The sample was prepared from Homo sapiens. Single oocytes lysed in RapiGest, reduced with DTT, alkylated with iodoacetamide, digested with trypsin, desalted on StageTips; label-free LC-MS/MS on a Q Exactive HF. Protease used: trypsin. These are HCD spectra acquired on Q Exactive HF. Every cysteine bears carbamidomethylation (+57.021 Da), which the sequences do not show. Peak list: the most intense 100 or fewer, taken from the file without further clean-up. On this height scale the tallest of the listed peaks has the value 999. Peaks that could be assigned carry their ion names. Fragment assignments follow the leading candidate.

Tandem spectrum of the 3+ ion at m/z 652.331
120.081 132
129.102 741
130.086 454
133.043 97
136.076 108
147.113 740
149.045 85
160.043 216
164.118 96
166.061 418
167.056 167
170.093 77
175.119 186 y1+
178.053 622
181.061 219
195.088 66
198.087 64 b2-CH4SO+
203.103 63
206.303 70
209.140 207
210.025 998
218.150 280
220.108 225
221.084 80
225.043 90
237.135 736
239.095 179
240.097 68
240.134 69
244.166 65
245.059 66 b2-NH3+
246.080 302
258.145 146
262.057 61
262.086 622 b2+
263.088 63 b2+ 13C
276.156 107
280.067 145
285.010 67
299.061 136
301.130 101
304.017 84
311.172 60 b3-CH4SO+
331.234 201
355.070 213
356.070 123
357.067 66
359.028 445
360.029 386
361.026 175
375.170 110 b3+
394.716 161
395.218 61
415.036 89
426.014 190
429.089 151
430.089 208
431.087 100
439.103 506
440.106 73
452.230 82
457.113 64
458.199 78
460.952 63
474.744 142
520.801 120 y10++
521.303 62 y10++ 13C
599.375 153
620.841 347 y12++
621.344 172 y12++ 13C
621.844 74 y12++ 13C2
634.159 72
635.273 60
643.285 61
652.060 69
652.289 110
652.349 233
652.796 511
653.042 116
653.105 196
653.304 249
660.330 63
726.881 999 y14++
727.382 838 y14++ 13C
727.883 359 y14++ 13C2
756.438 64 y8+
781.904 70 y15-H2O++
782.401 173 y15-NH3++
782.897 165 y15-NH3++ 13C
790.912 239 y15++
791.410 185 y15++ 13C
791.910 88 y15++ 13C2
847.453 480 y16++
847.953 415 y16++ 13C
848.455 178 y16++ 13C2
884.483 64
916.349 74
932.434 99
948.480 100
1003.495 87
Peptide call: NM[Oxidation]IQPDAEQRPSAAALAR (prob. 0.90)
Mods: oxidation on M2
Formula: C80H135N27O28S
Intensity explained: 30%
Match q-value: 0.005
Species: Homo sapiens